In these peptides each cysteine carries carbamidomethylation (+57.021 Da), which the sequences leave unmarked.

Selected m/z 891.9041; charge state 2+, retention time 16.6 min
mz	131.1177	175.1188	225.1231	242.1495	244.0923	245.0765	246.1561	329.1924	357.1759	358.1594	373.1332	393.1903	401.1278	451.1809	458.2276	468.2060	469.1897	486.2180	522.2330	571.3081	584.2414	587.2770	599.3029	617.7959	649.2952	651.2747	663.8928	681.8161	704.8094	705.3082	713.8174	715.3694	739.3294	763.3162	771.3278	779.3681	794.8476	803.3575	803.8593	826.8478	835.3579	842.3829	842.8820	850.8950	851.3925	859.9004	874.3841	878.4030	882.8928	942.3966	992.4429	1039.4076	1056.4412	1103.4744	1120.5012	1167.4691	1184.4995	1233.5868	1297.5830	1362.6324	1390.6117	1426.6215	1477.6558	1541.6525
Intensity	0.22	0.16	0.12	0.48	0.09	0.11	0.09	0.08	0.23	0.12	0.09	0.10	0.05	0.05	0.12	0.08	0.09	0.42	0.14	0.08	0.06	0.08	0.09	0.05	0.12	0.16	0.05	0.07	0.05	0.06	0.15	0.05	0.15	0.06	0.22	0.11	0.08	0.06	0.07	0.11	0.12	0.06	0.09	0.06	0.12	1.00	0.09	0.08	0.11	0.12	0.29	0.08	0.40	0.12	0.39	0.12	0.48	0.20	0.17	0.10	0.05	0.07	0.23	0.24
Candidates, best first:
1. LQDEIQNM(diox)KEEM(ox)AR (confidence 90%)
Mods: dioxidation on M8 and oxidation on M12
Error: +0.7 ppm
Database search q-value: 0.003
From protein: Vimentin (VIM, P08670)
Location: 365-378
Protein's organism: Homo sapiens
Observed mass: 1781.794 Da
Labelled peaks:
y1 175.1188
y2 246.1561
y3 393.1903
y4 522.2330
y5 651.2747
y6 779.3681
y7 942.3966
y8 1056.4412
y9 1184.4995
y10 1297.5830
y10²⁺ 649.2952
y11 1426.6215
y11²⁺ 713.8174
y12 1541.6525
y12²⁺ 771.3278
y13²⁺ 835.3579
b2 242.1495
b3 357.1759
b4 486.2180
b5 599.3029
b11 1390.6117
y3-CH4SO 329.1924
y5-CH4SO 587.2770
y6-CH4SO 715.3694
y7-CH4SO 878.4030
y8-CH4SO 992.4429
y8-NH3 1039.4076
y9-CH4SO 1120.5012
y9-NH3 1167.4691
y9-NH3²⁺ 584.2414
y10-CH4SO 1233.5868
y11-CH4SO 1362.6324
y11-CH4SO²⁺ 681.8161
y11-H2O²⁺ 704.8094
y11-NH3²⁺ 705.3082
y12-CH4SO 1477.6558
y12-CH4SO²⁺ 739.3294
y13-CH4SO²⁺ 803.3575
y13-NH3²⁺ 826.8478
b2-NH3 225.1231
b4-H2O 468.2060
b4-NH3 469.1897
a5 571.3081
precursor-CH4SO²⁺ 859.9004
precursor-H2O²⁺ 882.8928
internal QD 244.0923
internal DE 245.0765
internal DEI 358.1594
internal QDE 373.1332
y13-CH4SO²⁺+i 803.8593

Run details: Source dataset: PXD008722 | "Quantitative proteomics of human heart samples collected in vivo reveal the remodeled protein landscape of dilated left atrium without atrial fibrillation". The specimen is from Homo sapiens. Deep label-free proteomics of cardiac biopsies taken during mitral valve surgery from patients with mitral valve regurgitation and dilated left atrium but no atrial fibrillation, comparing right atrium, left atrium and left ventricle. These runs cover only right atrial biopsies from three individuals, each pre-fractionated into 12 high-pH fractions. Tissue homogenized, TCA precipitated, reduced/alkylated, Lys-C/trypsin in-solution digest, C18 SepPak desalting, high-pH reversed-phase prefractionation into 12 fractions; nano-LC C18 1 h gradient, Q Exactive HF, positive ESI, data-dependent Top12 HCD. Experimental condition: material: right atrium biopsy; clinical group: mitral valve regurgitation; fraction: 3. The protein sample was treated with trypsin for digestion. These are HCD spectra.